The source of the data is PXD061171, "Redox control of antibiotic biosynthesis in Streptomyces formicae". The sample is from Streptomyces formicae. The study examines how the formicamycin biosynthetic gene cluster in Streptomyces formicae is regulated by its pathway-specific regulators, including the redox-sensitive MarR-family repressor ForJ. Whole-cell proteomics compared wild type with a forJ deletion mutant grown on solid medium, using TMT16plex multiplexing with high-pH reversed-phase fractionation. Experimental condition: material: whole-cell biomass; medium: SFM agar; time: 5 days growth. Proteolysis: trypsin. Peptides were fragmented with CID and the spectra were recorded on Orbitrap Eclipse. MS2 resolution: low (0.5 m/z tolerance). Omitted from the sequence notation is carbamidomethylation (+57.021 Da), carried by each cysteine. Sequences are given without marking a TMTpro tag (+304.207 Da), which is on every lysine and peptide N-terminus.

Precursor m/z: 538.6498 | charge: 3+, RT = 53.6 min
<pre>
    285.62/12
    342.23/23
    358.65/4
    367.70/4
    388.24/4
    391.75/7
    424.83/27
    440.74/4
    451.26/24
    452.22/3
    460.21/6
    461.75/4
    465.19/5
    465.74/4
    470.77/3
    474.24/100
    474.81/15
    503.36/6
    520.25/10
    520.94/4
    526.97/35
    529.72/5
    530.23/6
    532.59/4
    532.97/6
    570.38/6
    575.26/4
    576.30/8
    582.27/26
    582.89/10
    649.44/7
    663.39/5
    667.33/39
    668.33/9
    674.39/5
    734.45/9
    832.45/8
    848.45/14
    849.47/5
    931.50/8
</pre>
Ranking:
  GTLSANVESK	99%
PTMs: only the fixed ones | Elemental formula: C57[13C]14H122N14[15N]4O23 | Cleavages seen: 5 of 9 | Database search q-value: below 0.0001 | Protein: Htaa domain-containing protein (KY5_2269c, A0A291Q726) | Location: 331-340 | Taxon: Streptomyces formicae | Measured neutral mass: 1612.928 Da | Residues whose order the peaks leave open: G1-S4, E8-S9
Marked peaks:
- b5-H2O++, 358.65
- b5++, 367.70
- b6++, 424.83
- y5++, 440.74
- y1, 451.26
- y1 13C, 452.22
- b7-H2O++, 465.19
- b7++, 474.24
- y7++ or y2-H2O, 520.25
- b8-H2O++, 529.72
- b3 or y8++, 576.30
- b9++, 582.27
- y3-H2O, 649.44
- b4, 663.39
- y3, 667.33
- y3 13C, 668.33
- b5, 734.45
- b6, 848.45
- b6 13C, 849.47